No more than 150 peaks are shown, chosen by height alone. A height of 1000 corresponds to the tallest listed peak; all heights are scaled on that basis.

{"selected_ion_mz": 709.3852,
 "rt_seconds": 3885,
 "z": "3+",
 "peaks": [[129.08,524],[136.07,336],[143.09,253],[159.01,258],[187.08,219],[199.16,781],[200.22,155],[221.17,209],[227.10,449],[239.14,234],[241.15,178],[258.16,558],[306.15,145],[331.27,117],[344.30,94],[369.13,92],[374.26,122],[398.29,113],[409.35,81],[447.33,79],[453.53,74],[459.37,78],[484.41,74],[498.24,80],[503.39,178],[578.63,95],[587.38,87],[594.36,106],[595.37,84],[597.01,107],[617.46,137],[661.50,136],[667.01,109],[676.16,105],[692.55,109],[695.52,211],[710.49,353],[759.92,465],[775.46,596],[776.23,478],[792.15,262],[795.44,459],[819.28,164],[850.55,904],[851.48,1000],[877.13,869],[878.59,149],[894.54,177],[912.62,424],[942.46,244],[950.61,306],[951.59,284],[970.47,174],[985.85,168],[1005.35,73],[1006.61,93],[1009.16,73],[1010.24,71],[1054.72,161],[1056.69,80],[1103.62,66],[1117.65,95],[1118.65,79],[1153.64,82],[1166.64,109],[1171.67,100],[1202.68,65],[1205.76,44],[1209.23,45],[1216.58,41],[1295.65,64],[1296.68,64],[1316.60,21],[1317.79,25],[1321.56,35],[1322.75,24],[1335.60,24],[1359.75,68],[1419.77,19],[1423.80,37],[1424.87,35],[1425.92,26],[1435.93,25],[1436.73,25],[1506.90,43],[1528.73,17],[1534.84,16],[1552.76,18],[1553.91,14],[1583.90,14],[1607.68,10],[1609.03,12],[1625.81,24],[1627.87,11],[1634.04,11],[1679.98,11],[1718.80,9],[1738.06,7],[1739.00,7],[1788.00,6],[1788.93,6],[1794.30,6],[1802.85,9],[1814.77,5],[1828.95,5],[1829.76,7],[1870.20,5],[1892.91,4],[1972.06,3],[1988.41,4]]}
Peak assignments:
- y15^2 or b15^2, 877.13
- a2, 199.16
- y2-17, 258.16
- y1-18, 129.08
- b14^2, 795.44
- b2, 227.10
- immonium Y, 136.07
- y16^2, 950.61
- b8-18, 942.46
- y6, 695.52
- y3 or b3, 374.26
- y10, 1166.64
- y5, 594.36
- b9-17, 1056.69
- b10, 1202.68
- y11, 1295.65
- y11 M+1, 1296.68
- y12, 1423.80
- y12 M+1, 1424.87
- y13, 1552.76
- y13 M+1, 1553.91
Matches:
#1 IIFSLEKELETQTGYVQK 99%
Mods: none
Error: +1.4 ppm
Cleavages seen: 9 of 17
Protein's organism: Mus musculus
Stretches of unproven order: F3-L5, L9-E10, T11-Q12, Y15-K18

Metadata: The sample was prepared from Mus musculus. The sample: strain: Swiss; material: brain synaptic membrane fraction; time: postnatal day 15; extract: immunoprecipitation, on-bead tryptic digest. Digestion: trypsin. Spectra were recorded on Orbitrap Fusion Lumos using HCD fragmentation. Fragment m/z values are accurate only to about 0.5.